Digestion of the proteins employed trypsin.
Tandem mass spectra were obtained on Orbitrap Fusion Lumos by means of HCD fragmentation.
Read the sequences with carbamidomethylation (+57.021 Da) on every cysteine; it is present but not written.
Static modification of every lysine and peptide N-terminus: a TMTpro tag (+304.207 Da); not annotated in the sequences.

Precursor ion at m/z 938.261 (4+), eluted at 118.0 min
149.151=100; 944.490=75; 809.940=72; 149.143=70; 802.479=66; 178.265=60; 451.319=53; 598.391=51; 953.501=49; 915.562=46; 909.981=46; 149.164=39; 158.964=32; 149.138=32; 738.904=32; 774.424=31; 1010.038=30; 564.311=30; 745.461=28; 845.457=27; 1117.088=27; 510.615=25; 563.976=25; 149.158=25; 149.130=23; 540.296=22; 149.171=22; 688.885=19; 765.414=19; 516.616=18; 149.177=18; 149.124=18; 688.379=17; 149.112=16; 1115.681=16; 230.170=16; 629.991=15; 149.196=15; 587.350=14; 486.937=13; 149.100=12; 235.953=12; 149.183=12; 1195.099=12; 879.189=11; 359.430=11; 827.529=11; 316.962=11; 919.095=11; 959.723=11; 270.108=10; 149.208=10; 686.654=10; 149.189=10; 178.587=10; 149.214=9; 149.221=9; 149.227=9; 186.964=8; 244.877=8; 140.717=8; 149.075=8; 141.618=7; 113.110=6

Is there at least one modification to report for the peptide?
No reportable modification.

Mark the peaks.
  451.319 y1
  598.391 y2
  745.461 y3
  802.479 y4
  915.562 y5
  1115.681 y7
  587.350 b9²⁺
  688.379 b11²⁺
  738.904 b12²⁺
  774.424 b13²⁺
  809.940 b14²⁺
  845.457 b15²⁺
  909.981 b16²⁺
  953.501 b17²⁺
  1010.038 b18²⁺
  1117.088 b20²⁺
  765.414 b13-H2O²⁺
  944.490 b17-H2O²⁺
  688.885 b11²⁺ iso1

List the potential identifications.
RTGPAATTLSDTAAAESLVDSSEVTVIGFFK
ID confidence: high, 99%

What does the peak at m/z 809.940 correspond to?
For m/z 809.940, the assignment is b14²⁺: the first 14 residues (RTGPAATTLSDTAA), charge 2+.

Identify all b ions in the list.
b9, b11, b12, b13, b14, b15, b16, b17, b18 and b20.